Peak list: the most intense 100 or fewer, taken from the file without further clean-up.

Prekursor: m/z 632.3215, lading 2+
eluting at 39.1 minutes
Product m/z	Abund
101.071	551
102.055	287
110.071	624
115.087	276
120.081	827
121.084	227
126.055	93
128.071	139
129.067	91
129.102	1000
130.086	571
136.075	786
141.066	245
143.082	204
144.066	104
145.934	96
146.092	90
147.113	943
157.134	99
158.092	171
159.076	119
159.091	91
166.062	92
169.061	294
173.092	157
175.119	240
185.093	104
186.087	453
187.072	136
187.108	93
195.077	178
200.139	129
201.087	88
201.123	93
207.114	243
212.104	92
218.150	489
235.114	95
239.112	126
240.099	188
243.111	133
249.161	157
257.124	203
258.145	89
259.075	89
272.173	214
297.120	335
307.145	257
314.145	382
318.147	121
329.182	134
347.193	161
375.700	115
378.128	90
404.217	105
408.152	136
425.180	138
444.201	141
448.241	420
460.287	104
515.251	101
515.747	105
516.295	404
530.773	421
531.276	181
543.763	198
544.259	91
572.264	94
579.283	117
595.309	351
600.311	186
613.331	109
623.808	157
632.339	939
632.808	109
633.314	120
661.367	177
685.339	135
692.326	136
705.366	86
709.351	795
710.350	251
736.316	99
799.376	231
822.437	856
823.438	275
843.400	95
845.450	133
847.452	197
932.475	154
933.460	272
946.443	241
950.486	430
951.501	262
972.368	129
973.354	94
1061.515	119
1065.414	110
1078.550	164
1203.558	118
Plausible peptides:
- ANQQLNFTEAK	almost certain
PTMs: none | Chemical formula: C54H86N16O19 | Monoisotopic mass: 1262.6255 Da | Precursor error: +2.3 ppm | Intensity explained: 54% | Bonds covered: 9 of 10 | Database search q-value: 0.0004 | Protein match: Lymphatic vessel endothelial hyaluronic acid receptor 1 (LYVE1, Q9Y5Y7) | Residues: 48-58 | Organism: Homo sapiens
Fragment annotation: imm. Q at 101.071, imm. E at 102.055, imm. F at 120.081, imm. F M+1 at 121.084, y1-H2O at 129.102, y1-NH3 at 130.086, y1 at 147.113, a2 at 158.092, b2-NH3 at 169.061, EA-CO internal at 173.092, b2 at 186.087, y2-H2O at 200.139, EA internal at 201.087, y2-NH3 at 201.123, y2 at 218.150, NQ internal at 243.111, QQ internal at 257.124, b3-NH3 at 297.120, b3 at 314.145, y3-H2O at 329.182, y3 at 347.193, b4-NH3 at 425.180, y4 at 448.241, y9-H2O^2 at 530.773, y9-H2O^2 M+1 at 531.276, y5 at 595.309, p-NH3^2 at 623.808, y6-NH3 at 692.326, y6 at 709.351, y6 M+1 at 710.350, b7-NH3 at 799.376, y7 at 822.437, y7 M+1 at 823.438, y8-NH3 at 933.460, y8 at 950.486, y9 at 1078.550

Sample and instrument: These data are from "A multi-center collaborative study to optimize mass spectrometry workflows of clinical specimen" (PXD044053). The sample comes from Homo sapiens. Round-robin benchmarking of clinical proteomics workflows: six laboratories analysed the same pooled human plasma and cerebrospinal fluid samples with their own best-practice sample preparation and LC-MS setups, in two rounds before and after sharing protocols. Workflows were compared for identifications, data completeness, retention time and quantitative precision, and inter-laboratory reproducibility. Protease: trypsin. Precursor fragmentation: HCD.